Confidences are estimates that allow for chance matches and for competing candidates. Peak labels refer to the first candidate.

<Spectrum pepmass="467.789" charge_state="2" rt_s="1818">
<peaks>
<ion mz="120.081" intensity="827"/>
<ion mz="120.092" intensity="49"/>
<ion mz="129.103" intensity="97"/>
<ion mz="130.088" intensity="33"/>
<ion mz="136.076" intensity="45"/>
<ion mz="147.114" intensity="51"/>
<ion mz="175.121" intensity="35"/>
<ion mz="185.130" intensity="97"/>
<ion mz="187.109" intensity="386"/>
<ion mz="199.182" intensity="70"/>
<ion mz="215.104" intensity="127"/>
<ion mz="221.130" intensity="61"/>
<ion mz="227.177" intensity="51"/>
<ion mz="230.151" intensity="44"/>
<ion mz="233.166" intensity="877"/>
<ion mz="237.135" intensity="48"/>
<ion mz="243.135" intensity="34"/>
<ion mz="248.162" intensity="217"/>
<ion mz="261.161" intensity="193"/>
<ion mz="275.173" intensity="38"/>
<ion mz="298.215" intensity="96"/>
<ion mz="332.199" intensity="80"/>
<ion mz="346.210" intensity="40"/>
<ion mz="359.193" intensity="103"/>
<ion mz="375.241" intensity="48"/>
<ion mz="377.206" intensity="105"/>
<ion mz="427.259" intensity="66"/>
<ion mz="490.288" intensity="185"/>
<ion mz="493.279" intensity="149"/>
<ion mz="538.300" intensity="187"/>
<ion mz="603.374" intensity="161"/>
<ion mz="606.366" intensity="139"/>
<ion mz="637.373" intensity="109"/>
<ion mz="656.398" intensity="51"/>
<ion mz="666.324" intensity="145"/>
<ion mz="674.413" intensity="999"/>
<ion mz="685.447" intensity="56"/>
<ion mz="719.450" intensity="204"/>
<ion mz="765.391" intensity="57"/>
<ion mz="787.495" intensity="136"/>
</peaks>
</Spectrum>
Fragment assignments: 674.413 (y6) | 233.166 (a2) | 120.081 (Imm-F) | 248.162 (y2) | 261.161 (b2) | 490.288 (y4) | 603.374 (y5) | 787.495 (y7) | 377.206 (y3) | 359.193 (y3-H2O) | 129.103 (y1-H2O) | 185.130 (IA internal) | 298.215 (IAL internal) | 332.199 (b3) | 199.182 (LL-CO internal) | 427.259 (ALLE internal) | 227.177 (LL internal) | 147.114 (y1) | 656.398 (y6-H2O) | 237.135 (y4-NH3++) | 230.151 (y2-H2O) | 243.135 (LE internal) | 130.088 (y1-NH3)
Best match: FIALLETK (99%)
Modified residues: none; Formula: C45H75N9O12; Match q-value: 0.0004; Precursor neutral mass: 933.563 Da; Order not shown by the fragments: none
Probable second peptide in the scan: HVGLSGDVVYTVR, 3+, precursor 467.92. Ions: 175.121 (y1) | 538.300 (y4) | 637.373 (y5) | 666.324 (b7) | 765.391 (b8)

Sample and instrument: The protein sample was treated with trypsin for digestion. Spectra from Orbitrap Exploris 480, fragmentation method HCD.